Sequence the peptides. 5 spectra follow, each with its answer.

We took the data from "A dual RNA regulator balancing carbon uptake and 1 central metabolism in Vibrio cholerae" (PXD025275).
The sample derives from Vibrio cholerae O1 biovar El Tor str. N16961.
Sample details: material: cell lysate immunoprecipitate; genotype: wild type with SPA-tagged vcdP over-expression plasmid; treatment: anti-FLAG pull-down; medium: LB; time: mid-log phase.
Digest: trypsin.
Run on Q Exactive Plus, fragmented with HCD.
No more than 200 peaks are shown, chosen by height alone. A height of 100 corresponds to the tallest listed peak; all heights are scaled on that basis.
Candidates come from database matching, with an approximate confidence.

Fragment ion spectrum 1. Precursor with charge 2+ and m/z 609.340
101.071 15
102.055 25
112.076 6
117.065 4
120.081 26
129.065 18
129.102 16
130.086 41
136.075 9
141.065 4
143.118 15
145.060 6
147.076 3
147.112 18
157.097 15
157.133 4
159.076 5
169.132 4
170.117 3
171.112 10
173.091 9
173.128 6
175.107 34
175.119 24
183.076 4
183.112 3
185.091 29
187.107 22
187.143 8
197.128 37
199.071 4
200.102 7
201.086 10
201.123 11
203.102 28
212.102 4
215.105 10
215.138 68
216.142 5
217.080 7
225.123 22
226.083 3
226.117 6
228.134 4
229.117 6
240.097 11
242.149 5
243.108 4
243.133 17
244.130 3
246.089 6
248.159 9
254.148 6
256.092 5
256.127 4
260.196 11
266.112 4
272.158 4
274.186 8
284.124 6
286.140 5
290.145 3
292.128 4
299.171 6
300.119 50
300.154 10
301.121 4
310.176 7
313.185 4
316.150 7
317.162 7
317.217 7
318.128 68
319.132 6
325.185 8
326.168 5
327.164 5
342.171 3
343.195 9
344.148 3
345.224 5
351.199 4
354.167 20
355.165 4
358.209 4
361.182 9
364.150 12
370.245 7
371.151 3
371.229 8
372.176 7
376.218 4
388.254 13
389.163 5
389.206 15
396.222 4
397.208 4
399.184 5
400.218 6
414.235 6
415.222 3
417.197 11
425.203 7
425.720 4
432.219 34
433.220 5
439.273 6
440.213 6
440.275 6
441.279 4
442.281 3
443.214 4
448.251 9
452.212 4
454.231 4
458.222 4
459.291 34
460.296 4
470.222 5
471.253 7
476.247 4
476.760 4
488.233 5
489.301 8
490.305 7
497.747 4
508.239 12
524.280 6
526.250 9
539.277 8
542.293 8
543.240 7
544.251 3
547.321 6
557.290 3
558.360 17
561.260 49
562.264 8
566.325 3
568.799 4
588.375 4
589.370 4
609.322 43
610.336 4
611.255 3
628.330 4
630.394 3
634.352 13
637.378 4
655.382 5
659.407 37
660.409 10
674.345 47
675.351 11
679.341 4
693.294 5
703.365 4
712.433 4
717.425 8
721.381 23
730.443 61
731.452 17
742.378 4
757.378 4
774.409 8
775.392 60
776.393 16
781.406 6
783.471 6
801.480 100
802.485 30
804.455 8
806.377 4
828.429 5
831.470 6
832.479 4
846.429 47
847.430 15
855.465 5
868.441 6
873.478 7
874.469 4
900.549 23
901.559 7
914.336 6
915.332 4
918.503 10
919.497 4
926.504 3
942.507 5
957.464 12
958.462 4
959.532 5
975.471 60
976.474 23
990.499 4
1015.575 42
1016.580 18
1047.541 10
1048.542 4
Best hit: TTDVAATVAQIK
Confidence: very strong, 99%
Alternative assignments: none found
Calculated monoisotopic mass: 1216.6663 Da
Source protein: 4-hydroxy-3-methylbut-2-en-1-yl diphosphate synthase (flavodoxin) (ispG, Q9KTX1)
Stretches of unproven order: none
Assigned peaks: immonium Q = 101.07; y1-H2O = 129.10; y1-NH3 = 130.09; y1 = 147.11; a2 = 175.11; b2-H2O = 185.09; b2 = 203.10; int(AAT-H2O) = 226.12; int(VAA) = 242.15; int(AAT) = 244.13; int(ATV-H2O) = 254.15; y2 = 260.20; int(ATV) = 272.16; int(DVA) = 286.14; int(VAQ) = 299.17; b3-H2O = 300.12; b3-H2O+i = 301.12; int(AQI) = 313.19; int(TDV) = 316.15; b3 = 318.13; b3+i = 319.13; int(VAAT) = 343.20; y3-H2O = 370.25; y3-NH3 = 371.23; y3 = 388.25; b4-H2O = 399.18; int(TVAQ) = 400.22; b4 = 417.20; y4-H2O = 441.28; y4 = 459.29; y4+i = 460.30; b5-H2O = 470.22; b5 = 488.23; y5 = 558.36; y6 = 659.41; y6+i = 660.41; y7-H2O = 712.43; y7 = 730.44; y7+i = 731.45; y8-H2O = 783.47; y8 = 801.48; y8+i = 802.49; y9 = 900.55; y9+i = 901.56; y10 = 1015.58; y10+i = 1016.58

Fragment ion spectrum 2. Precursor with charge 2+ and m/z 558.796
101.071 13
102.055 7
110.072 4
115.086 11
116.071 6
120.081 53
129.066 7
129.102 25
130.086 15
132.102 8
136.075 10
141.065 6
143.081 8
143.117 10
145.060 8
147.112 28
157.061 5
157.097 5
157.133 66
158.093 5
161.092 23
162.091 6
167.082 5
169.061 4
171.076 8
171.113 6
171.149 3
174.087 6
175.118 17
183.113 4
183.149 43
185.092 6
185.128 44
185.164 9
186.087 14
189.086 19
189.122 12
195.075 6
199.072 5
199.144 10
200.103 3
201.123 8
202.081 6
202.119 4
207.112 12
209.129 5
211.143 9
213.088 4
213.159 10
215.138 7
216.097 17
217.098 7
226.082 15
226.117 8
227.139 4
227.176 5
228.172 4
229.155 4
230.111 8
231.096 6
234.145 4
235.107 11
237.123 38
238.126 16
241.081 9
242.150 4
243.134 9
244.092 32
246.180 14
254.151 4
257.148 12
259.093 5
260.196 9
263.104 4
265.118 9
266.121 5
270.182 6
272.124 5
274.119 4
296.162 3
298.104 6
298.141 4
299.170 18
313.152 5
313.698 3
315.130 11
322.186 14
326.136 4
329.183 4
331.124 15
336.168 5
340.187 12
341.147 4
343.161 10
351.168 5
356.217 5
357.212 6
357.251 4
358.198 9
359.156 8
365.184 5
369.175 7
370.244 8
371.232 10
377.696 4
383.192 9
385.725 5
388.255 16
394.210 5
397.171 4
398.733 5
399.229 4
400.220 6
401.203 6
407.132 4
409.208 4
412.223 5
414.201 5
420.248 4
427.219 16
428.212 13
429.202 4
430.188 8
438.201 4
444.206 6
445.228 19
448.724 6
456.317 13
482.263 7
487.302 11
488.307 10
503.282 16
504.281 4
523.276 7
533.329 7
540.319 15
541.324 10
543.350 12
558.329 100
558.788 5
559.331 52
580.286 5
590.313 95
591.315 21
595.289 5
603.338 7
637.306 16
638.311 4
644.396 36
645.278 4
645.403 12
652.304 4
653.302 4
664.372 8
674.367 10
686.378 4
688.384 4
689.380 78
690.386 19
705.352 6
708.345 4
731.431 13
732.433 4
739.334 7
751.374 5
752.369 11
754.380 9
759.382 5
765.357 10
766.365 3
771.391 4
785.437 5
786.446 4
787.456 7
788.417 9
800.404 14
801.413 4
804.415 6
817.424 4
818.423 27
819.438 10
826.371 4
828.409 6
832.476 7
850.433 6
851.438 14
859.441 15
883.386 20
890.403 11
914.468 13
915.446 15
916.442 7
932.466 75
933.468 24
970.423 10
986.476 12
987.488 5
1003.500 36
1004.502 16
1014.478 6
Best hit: LANEVSDQLK
Confidence: very strong, 99%
Alternative assignments: none found
Calculated monoisotopic mass: 1115.5823 Da
Source protein: ParA family protein (VC_2773, Q9KNG6)
Stretches of unproven order: none
Assigned peaks: immonium Q = 101.07; immonium E = 102.06; y1-H2O = 129.10; y1-NH3 = 130.09; y1 = 147.11; a2 = 157.13; b2 = 185.13; y2 = 260.20; b3 = 299.17; int(ANE) = 315.13; int(SDQ) = 331.12; int(NEV) = 343.16; y3-H2O = 370.24; y3-NH3 = 371.23; y3 = 388.26; a4 = 400.22; y7-NH3^2 = 401.20; b4 = 428.21; int(SDQL) = 444.21; y4 = 503.28; y4+i = 504.28; y5 = 590.31; y5+i = 591.32; y6 = 689.38; y6+i = 690.39; y7 = 818.42; y8-NH3 = 915.45; y8-NH3+i = 916.44; y8 = 932.47; y8+i = 933.47; y9-NH3 = 986.48; y9-NH3+i = 987.49; y9 = 1003.50; y9+i = 1004.50

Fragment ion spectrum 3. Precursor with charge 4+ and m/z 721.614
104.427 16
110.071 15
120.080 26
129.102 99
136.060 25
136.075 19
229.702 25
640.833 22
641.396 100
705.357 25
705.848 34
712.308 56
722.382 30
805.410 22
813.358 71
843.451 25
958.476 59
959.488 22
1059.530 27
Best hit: TKAESLHQGLSGAELSNTTDSDPIQGVK
Confidence: strong, 90%
Alternative assignments: none found
Calculated monoisotopic mass: 2882.4258 Da
Source protein: peptidase Do (VC_0566, Q9KUF5)
Stretches of unproven order: T1-A13, L15-S16, N17-T18, S21-D22, P23-K28
Assigned peaks: immonium H = 110.07; y1-H2O = 129.10; b13^2 = 640.83; y6 = 641.40; b14^2 = 705.36; b16^2 = 805.41; y8 = 843.45; y9 = 958.48; y9+i = 959.49; y10 = 1059.53

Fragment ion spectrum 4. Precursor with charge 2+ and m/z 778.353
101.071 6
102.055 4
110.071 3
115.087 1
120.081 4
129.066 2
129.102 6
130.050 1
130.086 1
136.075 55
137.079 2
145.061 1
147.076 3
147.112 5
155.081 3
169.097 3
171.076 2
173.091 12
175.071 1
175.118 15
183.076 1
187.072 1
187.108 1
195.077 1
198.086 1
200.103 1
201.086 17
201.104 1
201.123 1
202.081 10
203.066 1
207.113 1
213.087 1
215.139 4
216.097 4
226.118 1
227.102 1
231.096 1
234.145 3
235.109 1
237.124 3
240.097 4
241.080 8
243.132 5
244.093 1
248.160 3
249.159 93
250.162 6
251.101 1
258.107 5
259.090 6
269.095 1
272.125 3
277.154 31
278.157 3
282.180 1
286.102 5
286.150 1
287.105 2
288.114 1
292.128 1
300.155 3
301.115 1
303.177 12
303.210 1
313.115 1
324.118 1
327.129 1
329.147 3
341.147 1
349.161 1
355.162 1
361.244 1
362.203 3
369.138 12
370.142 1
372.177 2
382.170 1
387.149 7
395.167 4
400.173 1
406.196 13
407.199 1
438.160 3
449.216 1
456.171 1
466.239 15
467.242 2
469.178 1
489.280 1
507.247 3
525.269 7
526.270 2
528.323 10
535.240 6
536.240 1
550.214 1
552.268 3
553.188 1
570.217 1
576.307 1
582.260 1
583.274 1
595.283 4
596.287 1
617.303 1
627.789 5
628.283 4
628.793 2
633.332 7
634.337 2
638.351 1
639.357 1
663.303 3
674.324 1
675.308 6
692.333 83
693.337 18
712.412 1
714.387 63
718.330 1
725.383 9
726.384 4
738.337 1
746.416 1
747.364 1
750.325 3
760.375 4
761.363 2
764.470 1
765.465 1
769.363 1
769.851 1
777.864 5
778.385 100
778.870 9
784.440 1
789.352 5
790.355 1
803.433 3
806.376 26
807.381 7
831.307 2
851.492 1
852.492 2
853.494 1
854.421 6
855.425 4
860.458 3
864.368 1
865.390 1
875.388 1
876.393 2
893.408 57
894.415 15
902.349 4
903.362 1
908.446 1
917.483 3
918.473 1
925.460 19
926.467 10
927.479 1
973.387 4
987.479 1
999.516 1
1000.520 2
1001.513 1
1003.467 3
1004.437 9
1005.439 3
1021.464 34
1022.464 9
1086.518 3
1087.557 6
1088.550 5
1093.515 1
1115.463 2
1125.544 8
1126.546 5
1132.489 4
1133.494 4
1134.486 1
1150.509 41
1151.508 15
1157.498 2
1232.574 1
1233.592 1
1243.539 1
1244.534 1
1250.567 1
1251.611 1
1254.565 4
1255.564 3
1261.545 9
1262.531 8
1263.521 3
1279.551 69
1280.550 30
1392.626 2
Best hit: YIEEQSNPEYQR
Confidence: very strong, 99%
Alternative assignments: none found
Calculated monoisotopic mass: 1554.6951 Da
Source protein: Protein ApaG (apaG, Q9KUS3)
Stretches of unproven order: none
Assigned peaks: immonium Q = 101.07; immonium E = 102.06; immonium Y = 136.08; immonium Y+i = 137.08; y1 = 175.12; int(QS-H2O) = 198.09; int(SN) = 202.08; int(IE-CO) = 215.14; int(QS) = 216.10; int(PE) = 227.10; int(EE-CO) = 231.10; int(EQ-H2O) = 240.10; int(EE-H2O) = 241.08; int(IE) = 243.13; a2 = 249.16; a2+i = 250.16; int(EQ) = 258.11; int(EE) = 259.09; b2 = 277.15; b2+i = 278.16; y2-NH3 = 286.15; int(YQ) = 292.13; y2 = 303.18; int(NPE) = 341.15; int(EEQ-H2O) = 369.14; int(EEQ-H2O)+i = 370.14; int(IEE) = 372.18; int(EEQ) = 387.15; b3 = 406.20; b3+i = 407.20; y3-NH3 = 449.22; y3 = 466.24; y3+i = 467.24; a4 = 507.25; b4 = 535.24; b4+i = 536.24; y4 = 595.28; y4+i = 596.29; b5 = 663.30; y5-H2O = 674.32; y5-NH3 = 675.31; y5 = 692.33; y5+i = 693.34; b6 = 750.33; y6-NH3 = 789.35; y6-NH3+i = 790.36; y6 = 806.38; y6+i = 807.38; b7 = 864.37; y7 = 893.41; y7+i = 894.42; y8-NH3 = 1004.44; y8-NH3+i = 1005.44; y8 = 1021.46; y8+i = 1022.46; y9-H2O = 1132.49; y9-H2O+i = 1133.49; y9 = 1150.51; y9+i = 1151.51; y10-H2O = 1261.55; y10-NH3 = 1262.53; y10 = 1279.55; y10+i = 1280.55; y11 = 1392.63

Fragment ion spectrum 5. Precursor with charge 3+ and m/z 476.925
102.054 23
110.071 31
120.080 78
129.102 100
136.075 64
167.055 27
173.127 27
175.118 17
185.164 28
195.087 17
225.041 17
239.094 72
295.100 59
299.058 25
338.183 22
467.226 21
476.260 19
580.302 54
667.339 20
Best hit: VIGHVANASLEYR
Confidence: strong, 90%
Alternative assignments: none found
Calculated monoisotopic mass: 1427.7521 Da
Source protein: ATP synthase gamma chain (atpG, Q9KNH4)
Stretches of unproven order: V1-A8
Assigned peaks: immonium E = 102.05; immonium H = 110.07; immonium Y = 136.08; y1 = 175.12; a2 = 185.16; y2 = 338.18; y3 = 467.23; y4 = 580.30; y5 = 667.34